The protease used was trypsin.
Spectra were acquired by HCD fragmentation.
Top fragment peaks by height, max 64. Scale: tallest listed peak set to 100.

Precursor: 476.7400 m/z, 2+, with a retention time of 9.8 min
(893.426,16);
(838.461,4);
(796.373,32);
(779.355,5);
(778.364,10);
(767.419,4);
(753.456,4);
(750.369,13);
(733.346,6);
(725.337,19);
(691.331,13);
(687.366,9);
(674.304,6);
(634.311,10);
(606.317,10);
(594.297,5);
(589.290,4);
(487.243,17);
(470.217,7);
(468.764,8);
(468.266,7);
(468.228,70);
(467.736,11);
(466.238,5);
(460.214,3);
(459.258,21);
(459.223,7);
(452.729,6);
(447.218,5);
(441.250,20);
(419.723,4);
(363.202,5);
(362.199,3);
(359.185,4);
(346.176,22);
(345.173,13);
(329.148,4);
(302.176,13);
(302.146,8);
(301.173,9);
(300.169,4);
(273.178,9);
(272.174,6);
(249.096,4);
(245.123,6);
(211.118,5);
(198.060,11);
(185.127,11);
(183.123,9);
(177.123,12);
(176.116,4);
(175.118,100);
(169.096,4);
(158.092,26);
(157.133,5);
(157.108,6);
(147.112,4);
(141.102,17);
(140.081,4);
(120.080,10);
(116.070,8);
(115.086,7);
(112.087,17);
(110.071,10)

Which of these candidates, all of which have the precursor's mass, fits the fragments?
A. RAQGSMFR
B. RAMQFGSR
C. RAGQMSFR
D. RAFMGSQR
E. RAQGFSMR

B, RAMQFGSR. Totals of matched b and y ions: 4 for A, 10 for B, 4 for C, 4 for D and 4 for E.

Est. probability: 99%
Interpreted peaks:
  112.087 imm(R-17)
  120.080 imm(F)
  157.108 y1-18
  158.092 y1-17
  175.118 y1
  211.118 b2-17
  245.123 y2-17
  302.146 y3-17
  359.185 b3
  466.238 y4
  467.736 precursor-18(2+)
  468.228 precursor-17(2+)
  470.217 b4-17
  487.243 b4
  594.297 y5
  606.317 a5
  634.311 b5
  674.304 b6-17
  691.331 b6
  725.337 y6
  750.369 a7
  778.364 b7
  779.355 y7-17
  796.373 y7